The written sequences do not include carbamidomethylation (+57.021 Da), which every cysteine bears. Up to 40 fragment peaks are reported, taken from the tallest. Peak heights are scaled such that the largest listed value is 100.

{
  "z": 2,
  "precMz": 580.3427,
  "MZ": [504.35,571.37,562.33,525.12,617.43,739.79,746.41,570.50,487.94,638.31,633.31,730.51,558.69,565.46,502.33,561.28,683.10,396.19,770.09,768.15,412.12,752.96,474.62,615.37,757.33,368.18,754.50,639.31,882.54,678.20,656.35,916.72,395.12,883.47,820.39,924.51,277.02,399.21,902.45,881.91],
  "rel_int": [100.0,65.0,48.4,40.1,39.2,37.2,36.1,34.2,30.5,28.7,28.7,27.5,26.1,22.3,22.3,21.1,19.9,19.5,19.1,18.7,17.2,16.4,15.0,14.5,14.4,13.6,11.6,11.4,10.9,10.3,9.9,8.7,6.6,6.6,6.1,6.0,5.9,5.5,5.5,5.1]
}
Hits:
- ENGELLPILR[Label:13C(6)] (prob. 0.99)
Molecular formula: C45[13C]6H88N14O16
Monoisotopic mass: 1158.6704 Da
Precursor error: +0.4 ppm
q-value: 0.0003
From protein: Glutaredoxin-3 (GLRX3, O76003)
Taxon: Homo sapiens
Precursor neutral mass: 1158.671 Da
Order not fixed by the main ion series: E1-N2, G3-E4, P7-R10
Ion assignments: 277.02 = y2-NH3+, 412.12 = b4-H2O+, 504.35 = y4+, 525.12 = b5-H2O+, 571.37 = precursor-H2O++, 617.43 = y5+, 638.31 = b6-H2O+, 656.35 = b6+, 730.51 = y6+, 916.72 = y8+

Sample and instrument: Material from Homo sapiens was analysed. Recorded for this sample: strain: Flp-In T-REx 293; material: cells; time: 3 h induction. Digested with trypsin. Acquisition instrument: LTQ Orbitrap Elite. The fragment scans are low resolution (about ±0.5 m/z).